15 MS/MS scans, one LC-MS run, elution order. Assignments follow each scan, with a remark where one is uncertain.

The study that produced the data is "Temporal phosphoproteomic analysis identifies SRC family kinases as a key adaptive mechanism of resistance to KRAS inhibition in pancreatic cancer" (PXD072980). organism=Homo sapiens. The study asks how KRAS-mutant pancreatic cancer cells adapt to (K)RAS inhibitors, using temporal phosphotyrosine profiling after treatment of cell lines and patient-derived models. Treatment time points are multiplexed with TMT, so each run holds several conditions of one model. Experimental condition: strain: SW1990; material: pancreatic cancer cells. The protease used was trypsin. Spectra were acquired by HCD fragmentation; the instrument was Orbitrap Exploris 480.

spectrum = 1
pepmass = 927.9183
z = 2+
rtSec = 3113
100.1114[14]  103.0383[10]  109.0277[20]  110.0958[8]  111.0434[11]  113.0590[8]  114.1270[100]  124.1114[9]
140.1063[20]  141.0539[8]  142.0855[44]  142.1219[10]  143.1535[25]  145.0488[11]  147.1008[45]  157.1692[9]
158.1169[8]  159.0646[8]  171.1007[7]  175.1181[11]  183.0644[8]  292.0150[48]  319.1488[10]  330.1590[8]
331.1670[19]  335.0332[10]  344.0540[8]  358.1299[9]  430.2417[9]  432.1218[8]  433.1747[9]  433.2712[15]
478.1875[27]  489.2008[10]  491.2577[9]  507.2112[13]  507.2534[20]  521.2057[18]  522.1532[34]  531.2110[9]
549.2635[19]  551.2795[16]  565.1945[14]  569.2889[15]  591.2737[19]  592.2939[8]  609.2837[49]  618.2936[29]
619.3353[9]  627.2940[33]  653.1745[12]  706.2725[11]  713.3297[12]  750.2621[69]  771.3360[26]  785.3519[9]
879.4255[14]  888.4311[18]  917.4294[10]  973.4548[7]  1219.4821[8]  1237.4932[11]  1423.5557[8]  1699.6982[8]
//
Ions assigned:
175.12: y1+ +R
433.27: b1+ +(+304.21)-Q
619.34: b3+ +AD
1219.48: y10-NH3+
Best match: (+304.21)-QADEEMTGY(+79.97)VATR 0.85
Monoisotopic mass: 1853.8191 Da
Precursor mass error: +1.6 ppm
Protein: Mitogen-activated protein kinase 11 (MAPK11, Q15759)
Protein positions: 174-186

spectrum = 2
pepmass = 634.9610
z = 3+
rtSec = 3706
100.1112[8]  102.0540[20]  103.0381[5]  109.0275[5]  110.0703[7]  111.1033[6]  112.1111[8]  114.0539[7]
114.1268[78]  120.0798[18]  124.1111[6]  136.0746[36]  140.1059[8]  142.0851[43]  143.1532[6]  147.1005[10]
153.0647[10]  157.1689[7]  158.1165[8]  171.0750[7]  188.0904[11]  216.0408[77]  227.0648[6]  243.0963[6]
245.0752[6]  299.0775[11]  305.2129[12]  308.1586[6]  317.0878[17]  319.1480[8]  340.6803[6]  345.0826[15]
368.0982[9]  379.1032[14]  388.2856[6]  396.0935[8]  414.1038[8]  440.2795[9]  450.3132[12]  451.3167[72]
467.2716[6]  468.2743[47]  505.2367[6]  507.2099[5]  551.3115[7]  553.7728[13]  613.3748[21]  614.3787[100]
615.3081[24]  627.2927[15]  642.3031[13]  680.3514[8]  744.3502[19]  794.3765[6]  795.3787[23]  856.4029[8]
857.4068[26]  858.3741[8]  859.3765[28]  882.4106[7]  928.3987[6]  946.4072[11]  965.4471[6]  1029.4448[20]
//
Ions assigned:
114.05: b1+ +(+42.01)-A
243.10: b2+ +E
627.29: b7++
102.05: imm(E)
120.08: imm(F)
136.07: imm(Y)
216.04: imm(Y(ph))
305.21: whole tag
Best match: (+42.01)-AEFTSY(+79.97)K(+304.21)ETASSR 0.70

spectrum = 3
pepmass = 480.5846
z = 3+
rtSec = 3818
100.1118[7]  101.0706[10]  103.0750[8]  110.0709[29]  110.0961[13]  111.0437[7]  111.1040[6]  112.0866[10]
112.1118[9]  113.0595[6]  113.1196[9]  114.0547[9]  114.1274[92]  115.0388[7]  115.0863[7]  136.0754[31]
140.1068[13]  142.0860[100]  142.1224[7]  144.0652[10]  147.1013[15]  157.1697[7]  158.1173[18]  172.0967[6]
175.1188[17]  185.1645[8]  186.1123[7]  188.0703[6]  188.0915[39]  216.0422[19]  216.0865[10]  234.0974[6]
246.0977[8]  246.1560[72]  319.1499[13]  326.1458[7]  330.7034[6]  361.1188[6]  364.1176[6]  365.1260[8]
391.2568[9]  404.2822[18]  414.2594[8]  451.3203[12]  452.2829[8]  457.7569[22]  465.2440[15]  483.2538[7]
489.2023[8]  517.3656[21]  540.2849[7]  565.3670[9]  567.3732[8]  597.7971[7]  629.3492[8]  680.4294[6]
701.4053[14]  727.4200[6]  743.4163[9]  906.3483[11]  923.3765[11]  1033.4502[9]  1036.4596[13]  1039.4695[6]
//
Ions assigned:
175.12: y1+ +R
246.16: y2+ +A
923.38: y6+
1036.46: y7+ +L
404.28: b1+ +(+304.21)-V
517.37: b2+ +L
680.43: b3+ +Y
540.28: b5++ +Y(+79.97)R
597.80: b6++ +D
906.35: y6-NH3+
112.09: imm(R-NH3)
136.08: imm(Y)
216.04: imm(Y(ph))
Best match: (+304.21)-VLYY(+79.97)RDAR 0.90 or (+304.21)-VLY(+79.97)YRDAR 0.05
The site of the modification is ambiguous.
Monoisotopic mass: 1438.7295 Da
Precursor mass error: +1.7 ppm
Protein: Proteasome subunit beta type-4 (PSMB4, P28070)
Protein positions: 220-227

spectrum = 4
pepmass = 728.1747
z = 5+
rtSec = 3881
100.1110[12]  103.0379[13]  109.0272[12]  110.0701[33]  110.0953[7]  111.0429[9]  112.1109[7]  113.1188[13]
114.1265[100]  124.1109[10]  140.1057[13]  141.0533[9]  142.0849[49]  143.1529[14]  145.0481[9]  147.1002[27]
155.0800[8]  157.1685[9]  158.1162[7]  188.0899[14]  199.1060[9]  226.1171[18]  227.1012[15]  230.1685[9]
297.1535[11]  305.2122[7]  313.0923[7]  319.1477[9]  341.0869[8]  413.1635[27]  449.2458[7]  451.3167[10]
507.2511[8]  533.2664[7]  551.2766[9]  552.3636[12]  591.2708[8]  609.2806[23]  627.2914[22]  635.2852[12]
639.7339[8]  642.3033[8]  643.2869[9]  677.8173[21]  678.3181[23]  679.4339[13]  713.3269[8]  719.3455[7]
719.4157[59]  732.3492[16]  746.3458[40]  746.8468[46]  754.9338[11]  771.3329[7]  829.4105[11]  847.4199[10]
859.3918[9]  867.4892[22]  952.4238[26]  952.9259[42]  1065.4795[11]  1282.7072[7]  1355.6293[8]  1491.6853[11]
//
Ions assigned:
451.32: y1+ +K(+304.21)
552.36: y2+ +T
719.42: y6++
754.93: y7++ +A
867.49: y10++ +PGA
677.82: b8++
1491.69: b9+ +H
746.35: b9++
859.39: b11++ +PE
952.42: b13++ +AD
635.29: b13+++
226.12: internal PGA
297.15: internal PGAA
413.16: internal PEAD
110.07: imm(H)
305.21: whole tag
678.32: b8++ 13C
746.85: b9++ 13C
952.93: b13++ 13C
Best match: (+304.21)-YC(+57.02)RPESQEHPEADPGAAPY(+79.97)LK(+304.21)TK(+304.21) 0.90
Monoisotopic mass: 3635.8265 Da
Precursor mass error: +2.9 ppm
Protein: Isoform Del-701 of Signal transducer and activator of transcription 3 (STAT3, P40763-2)
Protein positions: 686-708

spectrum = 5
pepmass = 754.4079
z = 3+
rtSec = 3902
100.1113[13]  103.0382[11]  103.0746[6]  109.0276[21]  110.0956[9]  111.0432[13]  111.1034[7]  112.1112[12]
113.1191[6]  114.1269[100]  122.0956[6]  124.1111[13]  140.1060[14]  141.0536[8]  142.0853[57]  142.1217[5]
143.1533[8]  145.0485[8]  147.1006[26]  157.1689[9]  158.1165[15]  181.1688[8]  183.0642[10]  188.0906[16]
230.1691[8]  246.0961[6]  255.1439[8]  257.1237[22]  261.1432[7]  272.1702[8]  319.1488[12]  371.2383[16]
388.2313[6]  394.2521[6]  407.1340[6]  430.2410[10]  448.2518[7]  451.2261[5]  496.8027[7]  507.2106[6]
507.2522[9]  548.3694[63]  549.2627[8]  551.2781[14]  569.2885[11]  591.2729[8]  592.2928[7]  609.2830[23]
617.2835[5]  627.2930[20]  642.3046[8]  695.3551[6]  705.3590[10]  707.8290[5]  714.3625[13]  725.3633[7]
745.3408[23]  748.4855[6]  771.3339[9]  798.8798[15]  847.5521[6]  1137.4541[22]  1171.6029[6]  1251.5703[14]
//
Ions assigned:
548.37: y2+ +PK(+304.21)
748.49: y4+ +TV
847.55: y5+ +V
707.83: b6++
798.88: b8-H2O++
Best match: (+304.21)-M(+15.99)K(+304.21)GDY(+79.97)DVTVPK(+304.21) 0.90
Monoisotopic mass: 2260.1996 Da
Precursor mass error: +1.0 ppm
Protein: Neuroblast differentiation-associated protein AHNAK (AHNAK, Q09666)
Protein positions: 1465-1475

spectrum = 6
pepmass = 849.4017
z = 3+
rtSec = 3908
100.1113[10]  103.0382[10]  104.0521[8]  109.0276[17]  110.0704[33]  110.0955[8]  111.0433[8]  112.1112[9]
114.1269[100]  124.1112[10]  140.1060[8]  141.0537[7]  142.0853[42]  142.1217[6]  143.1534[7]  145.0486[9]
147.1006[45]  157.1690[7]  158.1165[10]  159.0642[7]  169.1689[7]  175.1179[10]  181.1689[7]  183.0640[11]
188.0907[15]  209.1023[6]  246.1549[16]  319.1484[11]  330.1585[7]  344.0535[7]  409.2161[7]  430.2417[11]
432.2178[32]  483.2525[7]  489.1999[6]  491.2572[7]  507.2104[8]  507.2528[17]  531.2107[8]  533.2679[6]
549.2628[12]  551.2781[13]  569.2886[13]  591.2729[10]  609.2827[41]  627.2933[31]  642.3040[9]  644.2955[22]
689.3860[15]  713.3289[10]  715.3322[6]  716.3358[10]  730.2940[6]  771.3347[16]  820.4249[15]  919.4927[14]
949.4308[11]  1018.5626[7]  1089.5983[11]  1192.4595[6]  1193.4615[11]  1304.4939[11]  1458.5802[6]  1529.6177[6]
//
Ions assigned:
175.12: y1+ +R
246.15: y2+ +A
432.22: y4+ +GE
644.30: y6+ +PD
715.33: y7+ +A
949.43: y9+ +SF
1192.46: y10+ +Y(+79.97)
689.39: b3+ +(+304.21)-QQQ
820.42: b4+ +M
919.49: b5+ +V
1018.56: b6+ +V
1089.60: b7+ +A
104.05: imm(M)
110.07: imm(H)
Best match: (+304.21)-QQQMVVAHQY(+79.97)SFAPDGEAR 0.99
Monoisotopic mass: 2545.1746 Da
Precursor mass error: +3.4 ppm
Protein: Tensin-3 (TNS3, Q68CZ2)
Protein positions: 592-610

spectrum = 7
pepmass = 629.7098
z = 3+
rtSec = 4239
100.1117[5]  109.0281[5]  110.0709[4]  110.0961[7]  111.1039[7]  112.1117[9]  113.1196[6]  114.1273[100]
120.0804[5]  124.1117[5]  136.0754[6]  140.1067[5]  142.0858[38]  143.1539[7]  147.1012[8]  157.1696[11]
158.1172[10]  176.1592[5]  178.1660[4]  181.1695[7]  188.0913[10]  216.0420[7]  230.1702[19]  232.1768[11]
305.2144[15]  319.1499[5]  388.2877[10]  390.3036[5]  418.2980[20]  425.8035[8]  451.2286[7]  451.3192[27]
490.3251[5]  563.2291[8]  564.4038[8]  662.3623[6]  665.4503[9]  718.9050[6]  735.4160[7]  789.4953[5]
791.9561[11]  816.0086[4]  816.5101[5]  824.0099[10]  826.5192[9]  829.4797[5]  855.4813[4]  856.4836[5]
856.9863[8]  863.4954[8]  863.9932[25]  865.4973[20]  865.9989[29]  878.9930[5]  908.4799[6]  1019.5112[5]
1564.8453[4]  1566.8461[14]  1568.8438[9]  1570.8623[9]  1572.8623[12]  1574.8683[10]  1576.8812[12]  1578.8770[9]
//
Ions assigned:
451.32: y1+ +K(+304.21)
564.40: y2+ +I
665.45: y3+ +T
908.48: y4+ +Y(+79.97)
735.42: y6++ +K(+304.21)E
418.30: b1+ +(+304.21)-L
425.80: b2++ +K(+304.21)
490.33: b3++ +E
662.36: b5++ +Y(+79.97)T
718.91: b6++ +I
1019.51: y5-H2O+
390.30: a1+
136.08: imm(Y)
216.04: imm(Y(ph))
305.21: whole tag
Best match: (+304.21)-LK(+304.21)EY(+79.97)TIK(+304.21) 0.99
Monoisotopic mass: 1886.1100 Da
Precursor mass error: -1.3 ppm
Protein: Death-associated protein kinase 3 (DAPK3, O43293)
Protein positions: 302-308

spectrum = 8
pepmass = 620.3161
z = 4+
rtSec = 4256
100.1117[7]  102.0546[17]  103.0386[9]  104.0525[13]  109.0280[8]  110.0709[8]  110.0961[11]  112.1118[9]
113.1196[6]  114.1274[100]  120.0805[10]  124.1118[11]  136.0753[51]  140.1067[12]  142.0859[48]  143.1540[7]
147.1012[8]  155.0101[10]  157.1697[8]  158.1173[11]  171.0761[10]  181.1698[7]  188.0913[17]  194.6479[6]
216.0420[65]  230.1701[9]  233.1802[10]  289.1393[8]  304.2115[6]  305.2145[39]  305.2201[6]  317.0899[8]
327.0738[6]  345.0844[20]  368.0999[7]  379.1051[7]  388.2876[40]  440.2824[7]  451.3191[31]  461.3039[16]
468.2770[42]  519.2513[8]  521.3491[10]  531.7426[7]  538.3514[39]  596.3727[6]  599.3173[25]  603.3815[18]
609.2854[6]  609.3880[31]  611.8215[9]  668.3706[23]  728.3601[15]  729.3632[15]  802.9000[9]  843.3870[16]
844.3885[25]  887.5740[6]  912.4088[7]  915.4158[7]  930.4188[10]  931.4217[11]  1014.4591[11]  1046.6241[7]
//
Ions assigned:
451.32: y1+ +K(+304.21)
538.35: y2+ +S
609.39: y3+ +A
521.35: y4++ +K(+304.21)
468.28: b1+ +(+304.21)-Y
599.32: b2+ +M
728.36: b3+ +E
843.39: b4+ +D
930.42: b5+ +S
1014.46: b11++
912.41: b5-H2O+
440.28: a1+
102.05: imm(E)
104.05: imm(M)
136.08: imm(Y)
216.04: imm(Y(ph))
305.21: whole tag
931.42: b5+ 13C
Best match: (+304.21)-YMEDSTY(+79.97)YK(+304.21)ASK(+304.21) 0.65 or (+304.21)-YMEDSTYY(+79.97)K(+304.21)ASK(+304.21) 0.30 or (+304.21)-YMEDST(+79.97)YYK(+304.21)ASK(+304.21) 0.05
The site of the modification is ambiguous.
Protein: Focal adhesion kinase 1 (PTK2, Q05397)
Protein positions: 570-581

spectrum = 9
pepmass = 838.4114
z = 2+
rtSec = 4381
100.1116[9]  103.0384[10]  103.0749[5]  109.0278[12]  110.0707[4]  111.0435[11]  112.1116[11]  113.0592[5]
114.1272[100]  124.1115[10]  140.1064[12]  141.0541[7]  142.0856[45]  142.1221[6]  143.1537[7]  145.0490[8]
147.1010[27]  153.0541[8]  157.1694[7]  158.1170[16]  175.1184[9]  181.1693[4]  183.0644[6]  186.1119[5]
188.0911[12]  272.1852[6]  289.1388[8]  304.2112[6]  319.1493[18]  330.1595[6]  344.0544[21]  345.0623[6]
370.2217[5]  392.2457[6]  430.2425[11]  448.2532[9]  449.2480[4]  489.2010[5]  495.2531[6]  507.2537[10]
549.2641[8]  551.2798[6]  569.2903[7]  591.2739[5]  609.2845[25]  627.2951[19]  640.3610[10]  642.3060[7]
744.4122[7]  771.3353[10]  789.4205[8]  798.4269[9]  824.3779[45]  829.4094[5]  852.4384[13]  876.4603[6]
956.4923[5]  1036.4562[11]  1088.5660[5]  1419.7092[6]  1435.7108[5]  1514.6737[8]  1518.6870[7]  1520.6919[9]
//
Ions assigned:
175.12: y1+ +R
824.38: y6+
1036.46: y8+ +PD
392.25: b1+ +(+304.21)-S
640.36: b3+ +FT
852.44: b5+ +PD
495.25: b6++ +H
1088.57: b7+ +V
789.42: prec-H3PO4++
829.41: prec-H2O++
110.07: imm(H)
Best match: (+304.21)-SFTPDHVVY(+79.97)AR 0.99
Monoisotopic mass: 1674.8092 Da
Precursor mass error: -0.5 ppm
Protein: Caveolae-associated protein 1 (CAVIN1, Q6NZI2)
Protein positions: 300-310

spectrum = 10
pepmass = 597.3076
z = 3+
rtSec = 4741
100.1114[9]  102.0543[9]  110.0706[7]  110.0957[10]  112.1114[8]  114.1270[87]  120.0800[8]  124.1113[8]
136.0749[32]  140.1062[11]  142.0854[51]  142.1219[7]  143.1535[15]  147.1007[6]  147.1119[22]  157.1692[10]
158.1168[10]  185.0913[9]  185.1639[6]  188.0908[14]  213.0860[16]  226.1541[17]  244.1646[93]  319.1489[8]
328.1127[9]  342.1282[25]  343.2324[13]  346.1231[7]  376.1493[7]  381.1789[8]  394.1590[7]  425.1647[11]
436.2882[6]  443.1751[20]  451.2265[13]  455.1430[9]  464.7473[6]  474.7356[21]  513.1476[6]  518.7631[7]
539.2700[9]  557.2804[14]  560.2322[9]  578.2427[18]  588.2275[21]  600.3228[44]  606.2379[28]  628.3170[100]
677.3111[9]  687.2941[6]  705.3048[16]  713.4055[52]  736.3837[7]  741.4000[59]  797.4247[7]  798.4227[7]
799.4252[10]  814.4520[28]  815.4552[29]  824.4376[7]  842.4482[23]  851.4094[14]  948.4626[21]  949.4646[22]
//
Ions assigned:
628.32: b2+ +(+304.21)-S(+79.97)R
741.40: b3+ +L
842.45: b4+ +T
824.44: b4-H2O+
600.32: a2+
713.41: a3+
814.45: a4+
110.07: imm(H)
815.46: a4+ 13C
Best match: (+304.21)-S(+79.97)RLTHLS(+79.97)LSRR 0.25 or (+304.21)-S(+79.97)RLTHLSLS(+79.97)RR 0.25 or (+304.21)-S(+79.97)RLT(+79.97)HLSLSRR 0.05
The site of the modification is ambiguous.

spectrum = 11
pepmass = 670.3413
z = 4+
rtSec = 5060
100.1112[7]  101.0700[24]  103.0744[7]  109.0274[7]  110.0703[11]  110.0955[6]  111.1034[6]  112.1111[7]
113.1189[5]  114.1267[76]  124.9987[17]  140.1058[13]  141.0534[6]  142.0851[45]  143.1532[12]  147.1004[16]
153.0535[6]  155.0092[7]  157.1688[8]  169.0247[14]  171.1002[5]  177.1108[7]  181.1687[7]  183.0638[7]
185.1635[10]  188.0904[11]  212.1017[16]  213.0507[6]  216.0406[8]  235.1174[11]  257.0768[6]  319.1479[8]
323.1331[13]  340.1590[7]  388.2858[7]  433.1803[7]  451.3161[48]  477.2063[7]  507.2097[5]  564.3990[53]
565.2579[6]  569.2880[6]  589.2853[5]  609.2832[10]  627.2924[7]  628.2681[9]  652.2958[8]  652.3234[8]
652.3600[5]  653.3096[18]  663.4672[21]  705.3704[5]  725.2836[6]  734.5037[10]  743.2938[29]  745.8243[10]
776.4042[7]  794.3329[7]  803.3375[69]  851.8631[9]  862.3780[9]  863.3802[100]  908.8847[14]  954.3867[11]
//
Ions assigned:
451.32: y1+ +K(+304.21)
564.40: y2+ +L
663.47: y3+ +V
734.50: y4+ +A
863.38: b4+
745.82: b9++
803.34: b10++ +D
851.86: b11++ +P
908.88: b12++ +N
794.33: b10-H2O++
340.16: internal PNQ
628.27: internal PHTYE
743.29: internal PHTYED
101.07: imm(Q)
110.07: imm(H)
216.04: imm(Y(ph))
Best match: (+304.21)-TY(+79.97)VDPHTYEDPNQAVLK(+304.21) 0.99
Monoisotopic mass: 2677.3286 Da
Precursor mass error: +2.8 ppm
Protein: Ephrin type-A receptor 2 (EPHA2, P29317)
Protein positions: 587-603

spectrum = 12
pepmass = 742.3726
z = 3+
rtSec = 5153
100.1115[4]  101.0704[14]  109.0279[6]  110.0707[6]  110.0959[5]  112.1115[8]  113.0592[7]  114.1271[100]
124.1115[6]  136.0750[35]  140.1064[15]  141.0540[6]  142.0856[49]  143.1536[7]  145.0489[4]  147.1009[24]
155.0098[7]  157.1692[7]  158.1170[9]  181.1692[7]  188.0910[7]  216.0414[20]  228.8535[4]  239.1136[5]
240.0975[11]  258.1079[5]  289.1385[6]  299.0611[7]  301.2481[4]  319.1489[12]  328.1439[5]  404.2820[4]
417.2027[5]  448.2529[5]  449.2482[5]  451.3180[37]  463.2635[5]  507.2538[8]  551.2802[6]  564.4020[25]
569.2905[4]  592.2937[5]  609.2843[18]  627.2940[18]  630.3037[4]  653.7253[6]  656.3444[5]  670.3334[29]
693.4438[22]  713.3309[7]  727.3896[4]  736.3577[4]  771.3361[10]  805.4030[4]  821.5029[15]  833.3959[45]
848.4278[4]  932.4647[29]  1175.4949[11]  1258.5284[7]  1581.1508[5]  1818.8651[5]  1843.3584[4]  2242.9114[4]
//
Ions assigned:
451.32: y1+ +K(+304.21)
564.40: y2+ +L
693.44: y3+ +E
821.50: y4+ +Q
670.33: b3+ +(+304.21)-DSY
833.40: b4+ +Y
932.46: b5+ +V
1175.49: b6+ +Y(+79.97)
1258.53: b7-H2O+
805.40: a4+
101.07: imm(Q)
136.08: imm(Y)
216.04: imm(Y(ph))
Best match: (+304.21)-DSYYVY(+79.97)TQQELK(+304.21) 0.99
Monoisotopic mass: 2224.0950 Da
Precursor mass error: +0.4 ppm
Protein: Dedicator of cytokinesis protein 5 (DOCK5, Q9H7D0)
Protein positions: 1286-1297

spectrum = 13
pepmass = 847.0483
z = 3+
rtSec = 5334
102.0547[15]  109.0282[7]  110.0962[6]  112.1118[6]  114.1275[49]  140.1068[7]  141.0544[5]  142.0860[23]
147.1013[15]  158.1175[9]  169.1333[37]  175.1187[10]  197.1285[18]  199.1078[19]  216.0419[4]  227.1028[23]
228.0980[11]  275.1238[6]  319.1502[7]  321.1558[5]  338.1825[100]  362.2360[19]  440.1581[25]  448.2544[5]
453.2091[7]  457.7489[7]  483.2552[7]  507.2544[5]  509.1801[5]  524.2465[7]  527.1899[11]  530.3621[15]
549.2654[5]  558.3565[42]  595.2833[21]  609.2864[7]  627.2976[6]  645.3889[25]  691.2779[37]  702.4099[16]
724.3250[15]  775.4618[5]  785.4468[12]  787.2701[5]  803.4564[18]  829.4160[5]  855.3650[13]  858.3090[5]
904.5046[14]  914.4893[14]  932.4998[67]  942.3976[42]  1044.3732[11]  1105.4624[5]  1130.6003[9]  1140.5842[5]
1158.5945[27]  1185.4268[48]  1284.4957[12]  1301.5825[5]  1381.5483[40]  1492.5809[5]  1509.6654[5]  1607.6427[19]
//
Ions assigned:
175.12: y1+ +R
338.18: y2+ +Y
453.21: y3+ +D
524.25: y4+ +A
595.28: y5+ +A
724.33: y6+ +E
855.37: y7+ +M
942.40: y8+ +S
1185.43: y9+ +Y(+79.97)
1284.50: y10+ +V
1381.55: y11+ +P
691.28: y11++
1607.64: y13+ +PE
362.24: b1+ +(+304.21)-G
558.36: b3+ +PV
645.39: b4+ +S
702.41: b5+ +G
803.46: b6+ +T
932.50: b7+ +E
1158.59: b9+ +PE
321.16: y2-NH3+
1492.58: y12-H2O+
785.45: b6-H2O+
914.49: b7-H2O+
1140.58: b9-H2O+
530.36: a3+
775.46: a6+
904.50: a7+
1130.60: a9+
169.13: internal PV-CO
197.13: internal PV
199.11: internal EP-CO
227.10: internal EP
440.16: internal PVY(+79.97)
527.19: internal PVY(+79.97)S
787.27: internal PVY(+79.97)SME
102.05: imm(E)
216.04: imm(Y(ph))
Best match: (+304.21)-GPVSGTEPEPVY(+79.97)SMEAADYR 0.99
Monoisotopic mass: 2538.1310 Da
Precursor mass error: -3.1 ppm
Protein: Src substrate cortactin (CTTN, Q14247)
Protein positions: 435-454

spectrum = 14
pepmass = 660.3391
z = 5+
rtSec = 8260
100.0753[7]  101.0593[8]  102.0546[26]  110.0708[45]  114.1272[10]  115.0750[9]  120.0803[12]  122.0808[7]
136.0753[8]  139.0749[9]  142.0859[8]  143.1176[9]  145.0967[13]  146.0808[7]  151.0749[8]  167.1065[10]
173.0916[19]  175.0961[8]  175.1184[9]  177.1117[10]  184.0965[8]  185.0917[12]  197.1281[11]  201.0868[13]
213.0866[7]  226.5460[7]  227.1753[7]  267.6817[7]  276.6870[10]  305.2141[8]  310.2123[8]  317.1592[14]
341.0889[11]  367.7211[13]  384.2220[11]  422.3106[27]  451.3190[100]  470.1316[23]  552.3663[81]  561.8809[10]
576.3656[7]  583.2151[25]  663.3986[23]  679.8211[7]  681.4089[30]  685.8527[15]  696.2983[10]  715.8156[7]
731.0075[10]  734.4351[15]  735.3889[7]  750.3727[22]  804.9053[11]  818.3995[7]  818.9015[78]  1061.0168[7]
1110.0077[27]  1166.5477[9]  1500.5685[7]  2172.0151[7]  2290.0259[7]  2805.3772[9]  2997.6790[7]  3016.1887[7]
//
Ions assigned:
451.32: y1+ +K(+304.21)
552.37: y2+ +T
276.69: y2++
681.41: y3+ +E
685.85: b10++
750.37: b11++ +E
818.90: b12++ +H
1110.01: b16++
1166.55: b17++ +L
267.68: y2-H2O++
663.40: y3-H2O+
734.44: y4-H2O+
367.72: y4-H2O++
145.10: internal TA-CO
173.09: internal TA
201.09: internal AE
227.18: internal LL
341.09: internal PY(+79.97)
470.13: internal PY(+79.97)E
583.22: internal PY(+79.97)EL
696.30: internal PY(+79.97)ELL
102.05: imm(E)
110.07: imm(H)
136.08: imm(Y)
305.21: whole tag
Best match: (+304.21)-IHGSAAREEDEHPY(+79.97)ELLLTAETK(+304.21) 0.90
Monoisotopic mass: 3296.6575 Da
Precursor mass error: +0.5 ppm
Protein: Ankyrin repeat and SAM domain-containing protein 1A (ANKS1A, Q92625)
Protein positions: 442-464

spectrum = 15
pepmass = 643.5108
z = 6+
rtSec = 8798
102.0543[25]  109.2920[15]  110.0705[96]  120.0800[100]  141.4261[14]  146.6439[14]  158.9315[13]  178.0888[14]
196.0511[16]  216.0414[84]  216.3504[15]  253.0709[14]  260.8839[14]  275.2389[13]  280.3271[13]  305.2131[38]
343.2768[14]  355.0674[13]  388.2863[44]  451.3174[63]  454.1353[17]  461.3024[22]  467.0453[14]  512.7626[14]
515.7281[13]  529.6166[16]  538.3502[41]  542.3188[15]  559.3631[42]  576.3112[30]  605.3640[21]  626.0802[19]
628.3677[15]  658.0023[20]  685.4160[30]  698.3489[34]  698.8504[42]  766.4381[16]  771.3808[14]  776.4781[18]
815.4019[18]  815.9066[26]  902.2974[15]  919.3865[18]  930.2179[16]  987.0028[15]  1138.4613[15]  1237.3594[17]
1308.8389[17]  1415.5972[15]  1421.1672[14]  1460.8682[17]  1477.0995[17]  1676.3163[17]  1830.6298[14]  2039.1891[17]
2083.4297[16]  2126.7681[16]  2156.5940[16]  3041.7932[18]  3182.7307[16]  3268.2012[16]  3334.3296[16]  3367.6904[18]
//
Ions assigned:
451.32: y1+ +K(+304.21)
538.35: y2+ +S
685.42: y3+ +F
559.36: y4++ +K(+304.21)
698.35: b9++
815.40: b11++ +PH
576.31: internal PHLLD
102.05: imm(E)
110.07: imm(H)
120.08: imm(F)
216.04: imm(Y(ph))
305.21: whole tag
698.85: b9++ 13C
815.91: b11++ 13C
Best match: (+304.21)-HGETFTFRDPHLLDPTVEY(+79.97)VK(+304.21)FSK(+304.21) 0.85
Monoisotopic mass: 3855.0218 Da
Precursor mass error: -0.2 ppm
Protein: Breast cancer anti-estrogen resistance protein 3 (BCAR3, O75815)
Protein positions: 99-122